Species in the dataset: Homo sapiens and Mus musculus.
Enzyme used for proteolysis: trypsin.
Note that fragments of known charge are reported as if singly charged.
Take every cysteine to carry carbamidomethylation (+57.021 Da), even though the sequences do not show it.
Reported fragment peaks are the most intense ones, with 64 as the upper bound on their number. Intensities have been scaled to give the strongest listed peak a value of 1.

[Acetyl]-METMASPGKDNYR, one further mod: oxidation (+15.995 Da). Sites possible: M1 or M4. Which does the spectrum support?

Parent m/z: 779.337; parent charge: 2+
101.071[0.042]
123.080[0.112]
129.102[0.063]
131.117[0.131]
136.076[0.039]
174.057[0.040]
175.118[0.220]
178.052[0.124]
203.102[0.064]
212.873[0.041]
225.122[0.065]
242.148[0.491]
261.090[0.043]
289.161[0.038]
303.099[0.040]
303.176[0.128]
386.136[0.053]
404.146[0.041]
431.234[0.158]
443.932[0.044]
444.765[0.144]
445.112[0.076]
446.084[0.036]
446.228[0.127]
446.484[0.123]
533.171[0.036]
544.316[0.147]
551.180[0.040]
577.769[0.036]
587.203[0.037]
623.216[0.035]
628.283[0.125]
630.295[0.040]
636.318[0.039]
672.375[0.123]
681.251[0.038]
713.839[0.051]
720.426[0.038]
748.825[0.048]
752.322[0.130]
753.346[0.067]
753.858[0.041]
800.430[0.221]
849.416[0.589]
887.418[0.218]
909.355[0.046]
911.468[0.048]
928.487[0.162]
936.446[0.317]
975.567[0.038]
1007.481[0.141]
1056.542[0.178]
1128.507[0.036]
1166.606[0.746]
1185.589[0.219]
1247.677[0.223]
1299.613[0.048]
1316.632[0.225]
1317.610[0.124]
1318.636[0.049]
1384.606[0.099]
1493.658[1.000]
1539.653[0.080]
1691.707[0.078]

For b3 at 404.146, y11^2 at 628.283 and y12 at 1384.606, M4 gives a match and placement on M1 gives none. The site turns out to be M4: [Acetyl]-METM[Oxidation]ASPGKDNYR.

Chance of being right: 99%
Ion assignments: immonium Y at 136.08, b1 at 174.06, y1 at 175.12, b2 at 303.10, b3-H2O at 386.14, b3 at 404.15, b4-H2O at 533.17, b4 at 551.18, y11^2 at 628.28, y7 at 849.42, y8 at 936.45, y9 at 1007.48, y12 at 1384.61